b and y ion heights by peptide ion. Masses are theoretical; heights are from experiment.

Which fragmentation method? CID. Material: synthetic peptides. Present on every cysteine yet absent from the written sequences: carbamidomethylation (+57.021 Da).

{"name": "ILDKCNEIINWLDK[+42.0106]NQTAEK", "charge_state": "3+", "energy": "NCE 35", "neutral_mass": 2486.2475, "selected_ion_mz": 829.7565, "productMz": [276.155,288.653,342.202,347.193,372.689,430.727,437.210,448.240,470.297,488.241,493.752,544.783,550.294,576.299,607.316,630.328,637.822,690.342,694.844,700.356,744.371,751.386,756.898,807.928,814.411,860.447,872.449,873.413,899.464,929.471,956.485,975.474,986.498,1009.486,1020.515,1071.038,1073.533,1088.558,1099.582,1106.557,1131.047,1171.078,1187.589,1213.625,1274.638,1388.680,1399.704,1501.765,1512.788,1627.815], "height": [13,1,5,19,2,5,5,32,11,10,6,18,14,14,16,12,31,61,35,78,16,23,33,24,50,25,8,17,28,8,24,98,30,11,59,30,9,57,39,70,14,100,3,23,19,11,12,2,12,3], "label": ["y2+","y5++","b3+","y3+","b6++","y7++","b7++","y4+","b4+","y8++","b8++","y9++","b9++","y5+","b10++","b5+","y10++","y6+","y11++","b11++","b6+","y12++","b12++","y13++","b13++","y7+","y14++","b7+","b14++","y15++","b15++","y8+","b8+","y16++","b16++","b17++","y17++","y9+","b9+","b18++","y18++","b19++","y19++","b10+","y10+","y11+","b11+","y12+","b12+","b13+"]}

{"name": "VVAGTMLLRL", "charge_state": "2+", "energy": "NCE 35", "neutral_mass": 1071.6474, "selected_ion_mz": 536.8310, "productMz": [199.144,270.181,288.203,327.203,373.733,401.287,402.244,428.250,437.763,471.284,487.297,514.371,559.291,645.412,672.375,746.459,785.459,803.481,874.518,941.560], "height": [10,3,9,2,1,11,3,12,9,100,10,48,5,9,7,5,7,12,44,8], "label": ["b2+","b3+","y2+","b4+","y6++","y3+","y7++","b5+","y8++","b9++","y9++","y4+","b6+","y5+","b7+","y6+","b8+","y7+","y8+","b9+"]}

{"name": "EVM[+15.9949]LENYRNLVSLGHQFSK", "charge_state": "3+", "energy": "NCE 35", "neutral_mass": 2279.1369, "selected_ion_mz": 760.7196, "productMz": [234.145,323.669,352.180,376.154,381.213,408.722,452.238,489.238,501.772,509.272,526.247,558.314,583.269,615.336,618.280,639.811,646.331,689.345,693.386,703.352,732.323,774.918,789.403,816.436,817.914,831.939,886.443,895.387,896.460,903.468,950.473,953.003,1002.537,1024.007,1026.520,1051.488,1067.523,1115.621,1165.531,1229.664,1278.615,1377.683], "height": [3,3,4,4,7,4,16,3,18,11,7,7,11,10,5,34,26,15,14,75,59,5,5,23,12,36,25,5,44,100,14,53,36,7,48,7,22,1,7,4,3,3], "label": ["y2+","y5++","y6++","b3+","y3+","y7++","y8++","b4+","y9++","y4+","b8++","y10++","b9++","y11++","b5+","b10++","y5+","b11++","y12++","y6+","b6+","y13++","b13++","y7+","b14++","y14++","b15++","b7+","y15++","y8+","b16++","y16++","y9+","b17++","y17++","b8+","b18++","y10+","b9+","y11+","b10+","b11+"]}

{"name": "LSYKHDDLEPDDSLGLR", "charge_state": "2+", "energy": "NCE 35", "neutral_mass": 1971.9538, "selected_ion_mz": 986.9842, "productMz": [345.224,458.309,492.282,545.341,629.341,660.367,741.347,744.367,758.334,775.394,805.394,859.394,872.447,886.926,899.928,930.442,972.479,1001.490,1101.521,1114.574,1229.601,1313.601,1344.628,1428.628,1481.687,1628.744,1798.849], "height": [2,1,4,45,2,33,26,17,1,3,20,28,100,21,2,7,19,21,54,41,32,19,37,25,58,2,4], "label": ["y3+","y4+","b4+","y5+","b5+","y6+","y13++","b6+","b13++","y7+","y14++","b7+","y8+","y15++","b16++","y16++","b8+","y9+","b9+","y10+","y11+","b11+","y12+","b12+","y13+","b14+","b16+"]}

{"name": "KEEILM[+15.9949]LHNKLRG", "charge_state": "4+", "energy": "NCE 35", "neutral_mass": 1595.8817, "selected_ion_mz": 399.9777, "productMz": [237.163,242.145,250.639,258.145,279.840,294.185,307.181,328.852,345.224,362.714,366.546,375.530,387.187,404.241,419.256,447.255,473.319,490.270,492.774,500.271,505.771,549.316,562.792,587.362,605.858,613.356], "height": [5,1,1,2,2,6,2,9,5,12,25,5,7,1,36,1,2,4,100,36,3,37,1,4,2,7], "label": ["y4++","y6+++","b4++","b2+","y7+++","y5++","b5++","y8+++","y3+","y6++","y9+++","b9+++","b3+","y10+++","y7++","y11+++","y4+","y12+++","y8++","b4+","b8++","y9++","b9++","y5+","y10++","b5+"]}

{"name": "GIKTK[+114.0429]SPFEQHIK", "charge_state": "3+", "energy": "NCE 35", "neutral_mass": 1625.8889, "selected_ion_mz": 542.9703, "productMz": [171.113,260.197,263.161,299.208,321.700,327.682,365.216,397.256,400.255,401.216,413.743,449.743,487.277,493.259,525.314,551.798,614.328,615.828,642.393,654.357,664.852,684.357,728.899,729.425,740.899,785.441,801.425,898.478,973.547,985.510], "height": [4,7,4,5,6,2,8,8,4,4,8,100,19,32,23,2,11,3,15,41,31,28,50,84,57,1,13,33,1,10], "label": ["b2+","y2+","y4++","b3+","b5++","y5++","b6++","y3+","b4+","y6++","b7++","y7++","b8++","y8++","y4+","b9++","y9++","b10++","b5+","y5+","y10++","b11++","y11++","b6+","b12++","y12++","y6+","y7+","b8+","y8+"]}

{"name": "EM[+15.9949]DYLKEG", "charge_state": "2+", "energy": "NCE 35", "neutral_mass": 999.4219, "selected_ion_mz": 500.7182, "productMz": [205.082,277.085,333.177,392.112,398.681,436.197,446.261,463.202,555.176,609.324,668.260,724.351,796.355], "height": [8,2,100,2,2,5,51,11,2,9,6,21,5], "label": ["y2+","b2+","y3+","b3+","b6++","y7++","y4+","b7++","b4+","y5+","b5+","y6+","b6+"]}

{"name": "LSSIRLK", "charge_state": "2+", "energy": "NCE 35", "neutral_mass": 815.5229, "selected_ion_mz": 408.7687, "productMz": [147.113,201.123,260.197,288.155,308.711,352.227,401.239,416.298,529.382,557.341,616.414,670.425,703.446], "height": [5,24,4,2,30,55,4,9,21,7,100,16,44], "label": ["y1+","b2+","y2+","b3+","y5++","y6++","b4+","y3+","y4+","b5+","y5+","b6+","y6+"]}

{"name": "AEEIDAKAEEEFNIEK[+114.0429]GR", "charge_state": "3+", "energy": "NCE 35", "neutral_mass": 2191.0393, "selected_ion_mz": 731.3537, "productMz": [232.140,302.164,330.130,358.706,414.709,415.728,443.214,474.278,479.230,489.262,543.751,553.783,558.241,603.321,608.272,618.304,629.278,681.807,682.826,716.405,718.344,738.828,757.373,782.392,795.370,817.910,828.410,830.448,859.891,875.424,931.966,957.452,977.516,980.960,996.487,1009.471,1086.495,1106.559,1215.538,1235.601,1362.606,1364.644,1476.649,1589.733], "height": [9,2,12,6,3,6,6,28,1,15,2,4,7,100,11,5,6,13,6,36,7,8,6,9,17,22,3,38,2,25,39,9,9,10,23,3,8,2,18,1,5,2,4,1], "label": ["y2+","y4++","b3+","y5++","b8++","y6++","b4+","y3+","b9++","y7++","b10++","y8++","b5+","y4+","b11++","y9++","b6+","b12++","y10++","y5+","y11++","b13++","b7+","y12++","b14++","y13++","b8+","y6+","b15++","y14++","y15++","b9+","y7+","b16++","y16++","b17++","b10+","y8+","b11+","y9+","b12+","y10+","b13+","b14+"]}

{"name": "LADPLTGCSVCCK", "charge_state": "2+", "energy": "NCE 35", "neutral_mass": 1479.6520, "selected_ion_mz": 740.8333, "productMz": [300.155,467.174,510.292,566.242,591.259,611.340,648.773,653.275,668.361,813.305,828.392,870.327,971.374,1014.492,1174.523,1181.511,1334.554], "height": [2,5,2,2,100,5,3,3,2,2,2,11,9,4,1,17,1], "label": ["b3+","y3+","b5+","y4+","y10++","b6+","y11++","y5+","b7+","y6+","b8+","y7+","y8+","b10+","b11+","y10+","b12+"]}

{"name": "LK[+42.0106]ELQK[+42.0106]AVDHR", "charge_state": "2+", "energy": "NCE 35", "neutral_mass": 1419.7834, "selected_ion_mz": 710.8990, "productMz": [284.197,299.159,312.178,327.695,384.212,412.747,413.239,427.205,497.800,504.783,526.324,555.314,569.304,597.310,623.843,654.382,767.416,824.488,895.525,994.593,1008.559,1109.620,1137.601,1246.679], "height": [31,1,100,2,1,4,43,47,5,3,42,2,19,53,2,45,55,25,70,36,48,25,70,17], "label": ["b2+","y5++","y2+","b5++","y6++","b6++","b3+","y3+","b8++","y8++","b4+","b9++","y9++","y5+","b10++","b5+","y6+","b6+","b7+","b8+","y8+","b9+","y9+","b10+"]}

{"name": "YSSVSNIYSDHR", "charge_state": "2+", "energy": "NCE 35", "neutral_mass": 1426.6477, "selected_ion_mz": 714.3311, "productMz": [251.103,312.178,338.135,427.205,437.203,452.717,496.233,514.237,524.235,545.767,589.283,632.799,638.278,677.300,751.362,790.384,904.427,914.425,991.459,1001.457,1090.528,1116.484,1177.560,1253.543], "height": [4,45,2,5,2,1,14,28,2,11,47,20,7,100,11,26,31,4,77,1,8,9,9,6], "label": ["b2+","y2+","b3+","y3+","b4+","y7++","y8++","y4+","b5+","y9++","y10++","y11++","b6+","y5+","b7+","y6+","y7+","b8+","y8+","b9+","y9+","b10+","y10+","b11+"]}

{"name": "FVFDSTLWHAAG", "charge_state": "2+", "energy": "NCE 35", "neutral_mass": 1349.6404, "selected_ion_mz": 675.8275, "productMz": [218.114,247.144,355.172,394.213,509.239,541.252,552.759,567.274,596.271,602.293,638.311,654.336,697.319,755.383,810.403,842.416,957.442,996.483,1104.511,1133.542,1204.579], "height": [1,11,11,3,7,18,13,6,6,21,100,29,3,5,6,10,7,7,32,7,3], "label": ["y3+","b2+","y4+","b3+","b4+","y5+","y10++","b9++","b5+","y11++","b11++","y6+","b6+","y7+","b7+","y8+","y9+","b8+","y10+","b9+","b10+"]}

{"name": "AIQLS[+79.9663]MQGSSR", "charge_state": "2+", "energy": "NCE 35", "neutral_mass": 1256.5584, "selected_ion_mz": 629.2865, "productMz": [185.128,262.151,313.187,349.183,406.204,416.655,426.271,534.263,537.226,593.269,665.304,724.310,832.302,852.369,909.390,945.386,996.422,1073.445,1083.454], "height": [4,16,51,18,65,1,21,41,100,11,19,5,57,17,4,48,4,2,2], "label": ["b2+","y2+","b3+","y3+","y4+","y7++","b4+","y5+","y9++","b5+","y6+","b6+","y7+","b7+","b8+","y8+","b9+","y9+","b10+"]}